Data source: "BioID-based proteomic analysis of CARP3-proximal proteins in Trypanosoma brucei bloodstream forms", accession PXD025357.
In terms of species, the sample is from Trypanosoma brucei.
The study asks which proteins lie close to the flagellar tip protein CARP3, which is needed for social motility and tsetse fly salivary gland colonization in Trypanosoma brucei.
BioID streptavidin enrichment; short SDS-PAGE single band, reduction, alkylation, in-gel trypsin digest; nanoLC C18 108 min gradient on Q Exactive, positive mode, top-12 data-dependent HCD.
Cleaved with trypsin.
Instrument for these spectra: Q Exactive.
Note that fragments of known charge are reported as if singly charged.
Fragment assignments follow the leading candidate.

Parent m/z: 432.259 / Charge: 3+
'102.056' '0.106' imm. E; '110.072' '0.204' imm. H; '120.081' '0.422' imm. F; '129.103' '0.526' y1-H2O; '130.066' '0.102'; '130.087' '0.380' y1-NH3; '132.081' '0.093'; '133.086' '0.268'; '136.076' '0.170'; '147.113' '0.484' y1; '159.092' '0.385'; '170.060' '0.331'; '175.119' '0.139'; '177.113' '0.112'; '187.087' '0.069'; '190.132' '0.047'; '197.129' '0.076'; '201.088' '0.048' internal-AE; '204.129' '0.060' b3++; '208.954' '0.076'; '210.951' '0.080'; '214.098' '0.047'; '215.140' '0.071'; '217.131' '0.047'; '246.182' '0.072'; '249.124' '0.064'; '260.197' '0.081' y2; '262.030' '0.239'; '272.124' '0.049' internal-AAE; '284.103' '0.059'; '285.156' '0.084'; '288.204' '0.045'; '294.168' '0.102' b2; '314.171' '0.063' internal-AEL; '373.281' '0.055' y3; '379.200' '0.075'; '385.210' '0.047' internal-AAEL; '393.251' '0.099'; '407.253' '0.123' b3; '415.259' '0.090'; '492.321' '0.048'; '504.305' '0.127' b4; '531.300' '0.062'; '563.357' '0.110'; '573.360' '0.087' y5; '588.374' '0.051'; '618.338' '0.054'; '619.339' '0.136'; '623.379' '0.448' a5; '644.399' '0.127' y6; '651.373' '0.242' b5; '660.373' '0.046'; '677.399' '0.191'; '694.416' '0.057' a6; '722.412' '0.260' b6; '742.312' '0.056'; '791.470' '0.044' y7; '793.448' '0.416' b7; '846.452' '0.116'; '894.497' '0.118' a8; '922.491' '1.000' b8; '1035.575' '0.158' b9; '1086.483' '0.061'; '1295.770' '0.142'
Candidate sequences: {"HRIPFAAELLK": "very strong"}
Modified residues: none
Backbone bonds with an ion: 9 of 10
Measured neutral mass: 1293.755 Da
Order not shown by the fragments: H1-R2